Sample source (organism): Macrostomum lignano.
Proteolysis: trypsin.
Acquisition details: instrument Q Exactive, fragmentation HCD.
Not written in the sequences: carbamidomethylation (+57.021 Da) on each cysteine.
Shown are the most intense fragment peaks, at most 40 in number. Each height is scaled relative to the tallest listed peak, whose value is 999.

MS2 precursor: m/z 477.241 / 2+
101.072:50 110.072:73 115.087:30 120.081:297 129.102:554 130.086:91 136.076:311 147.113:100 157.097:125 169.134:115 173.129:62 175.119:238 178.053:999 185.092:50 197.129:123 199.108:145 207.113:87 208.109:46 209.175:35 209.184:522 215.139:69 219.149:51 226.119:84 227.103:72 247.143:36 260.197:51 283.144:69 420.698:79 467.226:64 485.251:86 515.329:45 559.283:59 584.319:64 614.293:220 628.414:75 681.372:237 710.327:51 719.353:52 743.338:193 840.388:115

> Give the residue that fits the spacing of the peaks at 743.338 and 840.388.
Here the gap is 97.050, a match for proline (P) with its residue mass of 97.053.

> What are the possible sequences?
LPEFYER
ID confidence: high

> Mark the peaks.
175.119 -> y1, 467.226 -> y3, 614.293 -> y4, 743.338 -> y5, 840.388 -> y6, 420.698 -> y6++, 120.081 -> immonium F, 136.076 -> immonium Y

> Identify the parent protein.
Uncharacterized protein (BOX15_Mlig018132g1, A0A267H949), residues 150 to 156; number of other genes with the same peptide: 2.